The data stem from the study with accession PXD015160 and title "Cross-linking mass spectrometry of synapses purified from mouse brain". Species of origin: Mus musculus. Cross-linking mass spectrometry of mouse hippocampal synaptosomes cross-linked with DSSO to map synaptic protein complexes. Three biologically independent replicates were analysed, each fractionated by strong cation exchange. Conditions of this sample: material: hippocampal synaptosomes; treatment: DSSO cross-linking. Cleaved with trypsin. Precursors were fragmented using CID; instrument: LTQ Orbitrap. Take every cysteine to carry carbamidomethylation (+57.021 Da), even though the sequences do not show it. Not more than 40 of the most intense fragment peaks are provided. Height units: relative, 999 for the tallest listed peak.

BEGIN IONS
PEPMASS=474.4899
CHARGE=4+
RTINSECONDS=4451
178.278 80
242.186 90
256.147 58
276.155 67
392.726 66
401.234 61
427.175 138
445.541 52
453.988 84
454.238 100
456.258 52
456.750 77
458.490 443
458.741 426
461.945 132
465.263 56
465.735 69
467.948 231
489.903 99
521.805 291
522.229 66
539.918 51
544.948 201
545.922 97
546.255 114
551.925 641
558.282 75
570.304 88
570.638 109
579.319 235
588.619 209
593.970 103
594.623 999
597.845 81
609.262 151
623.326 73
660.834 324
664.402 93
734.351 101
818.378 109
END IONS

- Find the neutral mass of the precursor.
  1893.930 Da, the result of (m/z minus 1.00728) times 4.

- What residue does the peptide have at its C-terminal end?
  Lysine, symbol K.

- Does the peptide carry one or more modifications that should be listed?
  Yes, it has oxidation on M5 and dioxidation on M6.

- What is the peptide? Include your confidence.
  * LKGEM[Oxidation]M[Dioxidation]DLQHGSLFLK (confidence 90%)

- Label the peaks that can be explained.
  594.623 → y15(3+)
551.925 → y14(3+)
458.490 → precursor-CH4SO(4+)
458.741 → precursor-CH4SO(4+)+i
660.834 → y11(2+)
521.805 → y9(2+)
579.319 → y10(2+)
427.175 → b7(2+)
546.255 → b14(3+)+i
818.378 → b14(2+)
734.351 → y12(2+)
489.903 → y12(3+)
545.922 → b14(3+)
664.402 → y6
242.186 → b2
456.750 → y8-NH3(2+)
401.234 → y7(2+)
465.263 → y8(2+)
456.258 → y8-H2O(2+)

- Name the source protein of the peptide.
  L-lactate dehydrogenase A chain (Ldha, P06151), residues 58 to 73.